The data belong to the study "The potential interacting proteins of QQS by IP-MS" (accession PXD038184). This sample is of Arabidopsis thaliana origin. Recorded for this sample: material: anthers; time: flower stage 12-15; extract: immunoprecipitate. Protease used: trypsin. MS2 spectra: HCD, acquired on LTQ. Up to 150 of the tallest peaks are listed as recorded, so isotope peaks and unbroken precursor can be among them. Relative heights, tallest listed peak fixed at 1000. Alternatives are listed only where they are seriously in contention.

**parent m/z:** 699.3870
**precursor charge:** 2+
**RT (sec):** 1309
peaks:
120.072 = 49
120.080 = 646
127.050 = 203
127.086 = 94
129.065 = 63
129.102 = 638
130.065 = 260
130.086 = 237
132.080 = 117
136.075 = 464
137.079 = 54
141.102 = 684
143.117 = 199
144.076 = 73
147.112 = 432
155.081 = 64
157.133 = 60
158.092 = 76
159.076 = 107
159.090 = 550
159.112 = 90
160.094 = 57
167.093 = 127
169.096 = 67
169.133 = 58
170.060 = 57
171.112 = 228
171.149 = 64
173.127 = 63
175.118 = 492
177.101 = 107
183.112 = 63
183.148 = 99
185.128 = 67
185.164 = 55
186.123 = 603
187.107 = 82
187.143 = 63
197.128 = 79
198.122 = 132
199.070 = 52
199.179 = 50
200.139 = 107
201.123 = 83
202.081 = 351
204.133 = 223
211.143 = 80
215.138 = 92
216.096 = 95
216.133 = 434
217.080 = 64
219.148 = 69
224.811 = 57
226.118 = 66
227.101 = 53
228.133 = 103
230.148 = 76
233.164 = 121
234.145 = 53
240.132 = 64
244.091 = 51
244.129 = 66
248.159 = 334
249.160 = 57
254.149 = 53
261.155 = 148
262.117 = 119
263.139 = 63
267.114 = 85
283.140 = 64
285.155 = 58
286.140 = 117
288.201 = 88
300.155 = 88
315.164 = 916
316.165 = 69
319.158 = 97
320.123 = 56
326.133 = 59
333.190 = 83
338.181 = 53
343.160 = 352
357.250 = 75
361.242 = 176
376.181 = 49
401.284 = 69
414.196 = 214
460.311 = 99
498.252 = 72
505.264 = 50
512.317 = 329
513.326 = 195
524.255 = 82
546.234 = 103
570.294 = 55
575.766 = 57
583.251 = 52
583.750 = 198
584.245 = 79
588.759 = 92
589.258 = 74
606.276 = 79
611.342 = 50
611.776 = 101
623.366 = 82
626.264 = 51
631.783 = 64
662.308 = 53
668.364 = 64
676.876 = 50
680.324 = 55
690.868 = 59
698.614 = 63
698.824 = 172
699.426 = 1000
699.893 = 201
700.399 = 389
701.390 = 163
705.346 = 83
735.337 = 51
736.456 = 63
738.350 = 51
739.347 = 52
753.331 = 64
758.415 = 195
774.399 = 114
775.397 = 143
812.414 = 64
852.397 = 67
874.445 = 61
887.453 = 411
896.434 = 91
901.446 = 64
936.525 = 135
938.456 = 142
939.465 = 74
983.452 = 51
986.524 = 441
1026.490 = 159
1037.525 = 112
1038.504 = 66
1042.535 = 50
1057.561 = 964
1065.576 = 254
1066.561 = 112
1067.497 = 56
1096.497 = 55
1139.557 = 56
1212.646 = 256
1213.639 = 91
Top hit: (cam)-KFEAEIYVLTK (toss-up, 55%); or K(cam)FEAEIYVLTK (long shot, 35%)
Measured neutral mass: 1396.759 Da
Fragment assignments under the best match:
120.080,immonium F
129.102,y1-H2O
130.086,y1-NH3
136.075,immonium Y
137.079,immonium Y 13C
147.112,y1
186.123,b1
230.148,y2-H2O
248.159,y2
249.160,y2 13C
333.190,b2
361.242,y3
460.311,y4
505.264,internal-EIYV
662.308,b5
690.868,precursor-NH3++
736.456,y6
775.397,b6
938.456,b7
939.465,b7 13C
1037.525,b8
1065.576,y9
1212.646,y10
1213.639,y10 13C